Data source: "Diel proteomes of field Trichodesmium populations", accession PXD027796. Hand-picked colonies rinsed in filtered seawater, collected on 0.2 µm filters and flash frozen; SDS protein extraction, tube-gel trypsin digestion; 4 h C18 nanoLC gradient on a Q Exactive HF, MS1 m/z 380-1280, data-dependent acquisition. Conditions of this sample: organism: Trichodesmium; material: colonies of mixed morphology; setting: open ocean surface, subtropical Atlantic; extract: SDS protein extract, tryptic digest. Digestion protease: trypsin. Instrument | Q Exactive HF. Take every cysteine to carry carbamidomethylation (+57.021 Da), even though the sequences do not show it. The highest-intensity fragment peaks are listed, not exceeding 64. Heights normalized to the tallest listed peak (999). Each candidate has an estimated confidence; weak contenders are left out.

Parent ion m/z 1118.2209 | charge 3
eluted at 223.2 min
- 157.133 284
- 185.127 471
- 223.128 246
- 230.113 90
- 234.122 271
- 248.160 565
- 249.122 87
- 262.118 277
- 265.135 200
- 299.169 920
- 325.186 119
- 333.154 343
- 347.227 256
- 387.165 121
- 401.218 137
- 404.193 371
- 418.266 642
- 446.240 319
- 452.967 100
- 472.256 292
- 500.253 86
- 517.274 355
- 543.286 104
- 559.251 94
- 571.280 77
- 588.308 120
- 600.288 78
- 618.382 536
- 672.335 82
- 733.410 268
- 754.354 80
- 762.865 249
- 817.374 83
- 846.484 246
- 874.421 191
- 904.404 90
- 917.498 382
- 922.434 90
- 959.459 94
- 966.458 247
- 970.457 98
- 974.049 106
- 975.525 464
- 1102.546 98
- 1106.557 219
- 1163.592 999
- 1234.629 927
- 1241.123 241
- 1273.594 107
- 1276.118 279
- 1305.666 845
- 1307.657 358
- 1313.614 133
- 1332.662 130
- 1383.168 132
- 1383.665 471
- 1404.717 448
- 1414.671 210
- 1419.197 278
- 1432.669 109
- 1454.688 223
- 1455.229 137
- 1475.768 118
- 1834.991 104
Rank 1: no confident match
Precursor neutral mass: 3351.641 Da